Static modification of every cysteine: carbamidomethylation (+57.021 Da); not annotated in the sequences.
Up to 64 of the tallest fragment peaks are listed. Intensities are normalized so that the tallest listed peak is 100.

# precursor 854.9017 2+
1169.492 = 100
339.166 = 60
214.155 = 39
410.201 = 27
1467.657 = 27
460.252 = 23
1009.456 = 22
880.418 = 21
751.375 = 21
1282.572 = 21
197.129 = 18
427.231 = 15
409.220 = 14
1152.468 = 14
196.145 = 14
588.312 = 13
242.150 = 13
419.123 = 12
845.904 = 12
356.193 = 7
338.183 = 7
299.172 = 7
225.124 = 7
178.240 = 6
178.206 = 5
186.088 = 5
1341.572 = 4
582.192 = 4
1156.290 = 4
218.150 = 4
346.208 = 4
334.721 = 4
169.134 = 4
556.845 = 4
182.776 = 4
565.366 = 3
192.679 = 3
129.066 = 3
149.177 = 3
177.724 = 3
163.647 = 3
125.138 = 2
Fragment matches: 218.150 = y2 +AK | 346.208 = y3 +Q | 460.252 = y4 +N | 588.312 = y5 +Q | 751.375 = y6 +Y | 880.418 = y7 +E | 1009.456 = y8 +E | 1169.492 = y9 +C | 1282.572 = y10 +I | 1467.657 = y12 +NA | 242.150 = b2 +QI | 356.193 = b3 +N | 427.231 = b4 +A | 1152.468 = y9-NH3 | 225.124 = b2-NH3 | 338.183 = b3-H2O | 339.166 = b3-NH3 | 409.220 = b4-H2O | 410.201 = b4-NH3 | 214.155 = a2 | 845.904 = precursor-H2O++ | 186.088 = internal-NA | 299.172 = internal-INA | 419.123 = internal-CEE | 582.192 = internal-CEEY
Peptide: QINAICEEYQNQAK
P(correct): 0.99
Mods: only the fixed ones; Molecular formula: C71H113N21O26S; Mass error: +0.1 ppm; Bond coverage: 11 of 13; Protein match: Ribosome-recycling factor, mitochondrial (LOC113495575, A0A7E5VPD5); Residues: 229-242; Order not shown by the fragments: Q1-I2, A13-K14

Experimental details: The study's record names Spodoptera frugiperda and Trichoplusia ni. Conditions of this sample: strain: High Five; material: cells; extract: tryptic peptides, high pH reversed-phase prefractionated; method: MaxQuant Andromeda peak list, HCD FTMS. Proteolytic enzyme: trypsin. Note that fragments of known charge are reported as if singly charged.